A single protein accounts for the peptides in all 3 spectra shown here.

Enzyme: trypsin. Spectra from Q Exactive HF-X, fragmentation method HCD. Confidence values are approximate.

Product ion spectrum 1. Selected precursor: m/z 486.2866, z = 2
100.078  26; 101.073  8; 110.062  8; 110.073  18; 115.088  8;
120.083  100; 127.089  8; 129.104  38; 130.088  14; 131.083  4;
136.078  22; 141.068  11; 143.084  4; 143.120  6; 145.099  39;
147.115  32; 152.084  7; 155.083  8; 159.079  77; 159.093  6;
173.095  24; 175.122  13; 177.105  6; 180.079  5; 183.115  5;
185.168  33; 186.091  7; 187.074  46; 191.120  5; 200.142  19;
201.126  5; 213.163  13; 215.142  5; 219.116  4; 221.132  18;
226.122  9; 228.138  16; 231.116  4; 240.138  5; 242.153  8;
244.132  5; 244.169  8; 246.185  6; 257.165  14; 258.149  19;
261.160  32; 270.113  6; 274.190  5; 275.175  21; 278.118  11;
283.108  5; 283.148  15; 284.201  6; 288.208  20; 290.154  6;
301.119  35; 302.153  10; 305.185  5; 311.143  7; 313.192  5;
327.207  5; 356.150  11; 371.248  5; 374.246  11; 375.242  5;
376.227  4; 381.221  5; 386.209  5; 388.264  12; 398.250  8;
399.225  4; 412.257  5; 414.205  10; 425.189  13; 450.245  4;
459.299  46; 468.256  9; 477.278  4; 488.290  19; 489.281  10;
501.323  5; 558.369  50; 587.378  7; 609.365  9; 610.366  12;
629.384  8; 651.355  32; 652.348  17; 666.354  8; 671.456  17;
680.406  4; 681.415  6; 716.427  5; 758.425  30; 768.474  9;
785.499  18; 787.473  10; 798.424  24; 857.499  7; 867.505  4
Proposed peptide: DANLVAIQK (0.99)
Annotated peaks: 101.073 [imm. Q]; 129.104 [y1-H2O]; 130.088 [y1-NH3]; 147.115 [y1]; 159.079 [a2]; 187.074 [b2]; 257.165 [y2-H2O]; 258.149 [y2-NH3]; 275.175 [y2]; 283.108 [b3-H2O]; 284.201 [int(LVA)]; 301.119 [b3]; 313.192 [int(AIQ)]; 327.207 [int(NLV)]; 386.209 [a4]; 388.264 [y3]; 414.205 [b4]; 459.299 [y4]; 477.278 [prec-H2O^2+]; 558.369 [y5]; 671.456 [y6]; 768.474 [y7-NH3]; 785.499 [y7]
Probably co-isolated: ATFYNINK (2+), giving 173.095 [b2]; 261.160 [y2]; 374.246 [y3]; 488.290 [y4]; 651.355 [y5]; 798.424 [y6]

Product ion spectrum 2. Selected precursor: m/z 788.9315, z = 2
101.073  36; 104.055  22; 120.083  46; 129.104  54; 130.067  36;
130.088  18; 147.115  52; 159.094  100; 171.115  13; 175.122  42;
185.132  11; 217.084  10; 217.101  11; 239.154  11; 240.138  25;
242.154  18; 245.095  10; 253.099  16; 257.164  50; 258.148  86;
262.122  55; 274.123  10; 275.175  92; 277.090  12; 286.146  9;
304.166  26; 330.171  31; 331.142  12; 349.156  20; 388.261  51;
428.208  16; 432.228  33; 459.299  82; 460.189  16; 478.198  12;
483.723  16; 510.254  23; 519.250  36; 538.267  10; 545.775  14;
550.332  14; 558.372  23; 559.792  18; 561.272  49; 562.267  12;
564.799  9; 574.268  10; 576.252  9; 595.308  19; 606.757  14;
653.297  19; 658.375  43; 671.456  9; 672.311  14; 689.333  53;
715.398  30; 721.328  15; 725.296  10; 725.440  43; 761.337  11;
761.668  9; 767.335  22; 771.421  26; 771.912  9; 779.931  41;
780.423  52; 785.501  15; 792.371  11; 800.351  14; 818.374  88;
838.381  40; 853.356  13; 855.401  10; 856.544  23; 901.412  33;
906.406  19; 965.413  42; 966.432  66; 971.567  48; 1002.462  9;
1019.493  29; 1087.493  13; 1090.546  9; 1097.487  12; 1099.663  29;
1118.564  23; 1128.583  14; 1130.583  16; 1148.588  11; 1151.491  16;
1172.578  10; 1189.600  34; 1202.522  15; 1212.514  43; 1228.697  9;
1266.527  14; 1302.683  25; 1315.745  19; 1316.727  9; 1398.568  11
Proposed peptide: FNSEKDANLVAIQK (0.99)
Annotated peaks: 101.073 [imm. Q]; 120.083 [imm. F]; 129.104 [y1-H2O]; 130.088 [y1-NH3]; 147.115 [y1]; 245.095 [b2-NH3]; 257.164 [y2-H2O]; 258.148 [y2-NH3]; 262.122 [b2]; 275.175 [y2]; 331.142 [b3-H2O]; 349.156 [b3]; 388.261 [y3]; 459.299 [y4]; 460.189 [b4-H2O]; 478.198 [b4]; 510.254 [b9^2+]; 550.332 [y10^2+]; 558.372 [y5]; 559.792 [b10^2+]; 595.308 [b11^2+]; 658.375 [y12^2+]; 671.456 [y6]; 715.398 [y13^2+]; 721.328 [b6]; 779.931 [prec-H2O^2+]; 780.423 [prec-NH3^2+]; 785.501 [y7]; 792.371 [b7]; 856.544 [y8]; 906.406 [b8]; 971.567 [y9]; 1002.462 [b9-NH3]; 1019.493 [b9]; 1099.663 [y10]; 1118.564 [b10]; 1172.578 [b11-NH3]; 1189.600 [b11]; 1228.697 [y11]; 1302.683 [b12]; 1315.745 [y12]
Probably co-isolated: IGETHDGGAQMDWM(+15.99)EQEQER (3+), giving 171.115 [b2]; 175.122 [y1]; 304.166 [y2]; 432.228 [y3]; 538.267 [b5]; 561.272 [y4]; 653.297 [b6]; 689.333 [y5]; 818.374 [y6]; 838.381 [b9]; 965.413 [y7]; 1097.487 [b11]; 1151.491 [y8]; 1212.514 [b12]; 1266.527 [y9]

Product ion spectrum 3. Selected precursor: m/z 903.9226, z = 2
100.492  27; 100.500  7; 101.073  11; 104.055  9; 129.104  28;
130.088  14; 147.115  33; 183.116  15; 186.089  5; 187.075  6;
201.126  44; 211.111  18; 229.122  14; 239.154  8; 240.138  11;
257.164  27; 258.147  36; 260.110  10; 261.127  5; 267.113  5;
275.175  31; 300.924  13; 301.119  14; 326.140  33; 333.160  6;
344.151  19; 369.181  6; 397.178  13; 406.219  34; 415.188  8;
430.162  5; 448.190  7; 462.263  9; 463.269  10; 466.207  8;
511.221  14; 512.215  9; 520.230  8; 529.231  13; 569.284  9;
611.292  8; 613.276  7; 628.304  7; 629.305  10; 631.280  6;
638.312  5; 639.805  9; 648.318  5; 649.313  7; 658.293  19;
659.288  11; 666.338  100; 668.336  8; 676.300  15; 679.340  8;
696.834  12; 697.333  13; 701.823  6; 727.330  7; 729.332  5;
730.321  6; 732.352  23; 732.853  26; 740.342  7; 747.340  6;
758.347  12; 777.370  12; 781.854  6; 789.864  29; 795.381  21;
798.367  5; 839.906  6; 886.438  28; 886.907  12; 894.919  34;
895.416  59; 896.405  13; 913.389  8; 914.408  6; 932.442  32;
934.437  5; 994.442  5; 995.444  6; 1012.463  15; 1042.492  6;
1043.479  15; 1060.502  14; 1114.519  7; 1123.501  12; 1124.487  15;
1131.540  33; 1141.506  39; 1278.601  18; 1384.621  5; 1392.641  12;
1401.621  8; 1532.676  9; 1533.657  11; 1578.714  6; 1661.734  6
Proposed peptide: EVDANFAQHEPYMQK (0.99)
Annotated peaks: 101.073 [imm. Q]; 104.055 [imm. M]; 129.104 [y1-H2O]; 130.088 [y1-NH3]; 147.115 [y1]; 186.089 [int(AN)]; 187.075 [int(DA)]; 201.126 [a2]; 211.111 [b2-H2O]; 229.122 [b2]; 257.164 [y2-H2O]; 258.147 [y2-NH3]; 260.110 [int(MQ)]; 261.127 [int(PY)]; 267.113 [int(HE)]; 275.175 [y2]; 301.119 [int(DAN)]; 326.140 [b3-H2O]; 333.160 [int(ANF)]; 344.151 [b3]; 397.178 [b4-H2O]; 406.219 [y3]; 415.188 [b4]; 448.190 [int(DANF)]; 466.207 [int(AQHE)]; 511.221 [b5-H2O]; 520.230 [int(PYMQ)]; 529.231 [b5]; 569.284 [y4]; 639.805 [y10^2+]; 649.313 [y5-NH3]; 658.293 [b6-H2O]; 666.338 [y5]; 676.300 [b6]; 696.834 [y11^2+]; 697.333 [y11^2+ iso1]; 729.332 [b7-H2O]; 730.321 [b7-NH3]; 732.352 [y12^2+]; 732.853 [y12^2+ iso1]; 747.340 [b7]; 777.370 [y6-H2O]; 789.864 [y13^2+]; 795.381 [y6]; 894.919 [prec-H2O^2+]; 895.416 [prec-NH3^2+]; 932.442 [y7]; 994.442 [b9-H2O]; 995.444 [b9-NH3]; 1012.463 [b9]; 1042.492 [y8-H2O]; 1043.479 [y8-NH3]; 1060.502 [y8]; 1114.519 [y9-NH3]; 1123.501 [b10-H2O]; 1124.487 [b10-NH3]; 1131.540 [y9]; 1141.506 [b10]; 1278.601 [y10]; 1401.621 [b12]; 1532.676 [b13]; 1578.714 [y13]

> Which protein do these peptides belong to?
Putative D-methionine-binding lipoprotein MetQ (BTBSAS_10049, A0A1D2LW49, Brochothrix thermosphacta).

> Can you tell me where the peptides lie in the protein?
EVDANFAQHEPYMQK (83-97), FNSEKDANLVAIQK (98-111), DANLVAIQK (103-111).

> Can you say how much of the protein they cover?
The protein has 274 residues and they cover 29 of them (11%).